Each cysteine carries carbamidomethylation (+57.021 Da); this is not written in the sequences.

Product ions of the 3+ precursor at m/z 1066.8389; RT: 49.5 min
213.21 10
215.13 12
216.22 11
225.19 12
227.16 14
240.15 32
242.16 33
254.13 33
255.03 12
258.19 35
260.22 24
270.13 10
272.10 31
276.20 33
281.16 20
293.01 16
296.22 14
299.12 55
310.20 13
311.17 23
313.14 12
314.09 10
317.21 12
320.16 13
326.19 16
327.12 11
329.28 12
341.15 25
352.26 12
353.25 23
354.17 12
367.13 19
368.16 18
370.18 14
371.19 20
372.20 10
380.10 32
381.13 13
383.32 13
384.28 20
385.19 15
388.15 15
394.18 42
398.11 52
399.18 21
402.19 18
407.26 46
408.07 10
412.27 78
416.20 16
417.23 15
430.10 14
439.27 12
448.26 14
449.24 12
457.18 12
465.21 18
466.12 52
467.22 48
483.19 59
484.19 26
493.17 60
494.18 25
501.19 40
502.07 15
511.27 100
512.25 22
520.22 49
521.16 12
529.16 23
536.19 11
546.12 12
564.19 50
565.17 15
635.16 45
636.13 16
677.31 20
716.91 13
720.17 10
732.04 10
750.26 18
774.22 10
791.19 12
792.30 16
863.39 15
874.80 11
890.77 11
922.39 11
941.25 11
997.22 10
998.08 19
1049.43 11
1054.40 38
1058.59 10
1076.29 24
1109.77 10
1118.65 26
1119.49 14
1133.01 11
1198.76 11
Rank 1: LGTGTVPSSYEINMSGGDLANRDIDDLMEK 99%
Mods: none | Elemental formula: C133H216N36O51S2 | Calculated mass: 3197.4857 Da | Matched intensity: 30% | Cleavages seen: 12 of 29 | From protein: ESX secretion system protein YukB (yukB, C0SPA7) | Residues: 367-396 | Species: Bacillus subtilis | Precursor neutral mass: 3197.495 Da | Stretches of unproven order: L1-T3, P7-Y10, I12-D23, E29-K30
Assigned peaks: 511.27 (b6-H2O), 412.27 (b5-H2O), 520.22 (y4), 407.26 (y3), 635.16 (y5), 1054.40 (y19²⁺), 254.13 (b3-H2O), 276.20 (y2), 272.10 (b3), 1118.65 (y20²⁺), 529.16 (b6), 311.17 (b4-H2O), 512.25 (b6-H2O iso1), 750.26 (y6), 636.13 (y5 iso1), 863.39 (y7), 430.10 (b5), 521.16 (y4 iso1), 329.28 (b4), 874.80 (y16²⁺ or b18-H2O²⁺), 408.07 (y3 iso1)

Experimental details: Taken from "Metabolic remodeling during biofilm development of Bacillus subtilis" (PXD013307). This one is from Bacillus subtilis subsp. subtilis NCIB 3610 = ATCC 6051 = DSM 10. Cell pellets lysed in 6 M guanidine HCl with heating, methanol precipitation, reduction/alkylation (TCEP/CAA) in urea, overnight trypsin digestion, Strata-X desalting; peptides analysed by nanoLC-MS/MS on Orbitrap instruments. Recorded for this sample: strain: NCIB 3610; material: pellicle biofilm cells; time: 32 h. Proteins were subjected to digestion with trypsin. Frag. method: HCD. Fragments were measured at unit resolution, so match them within 0.5 m/z.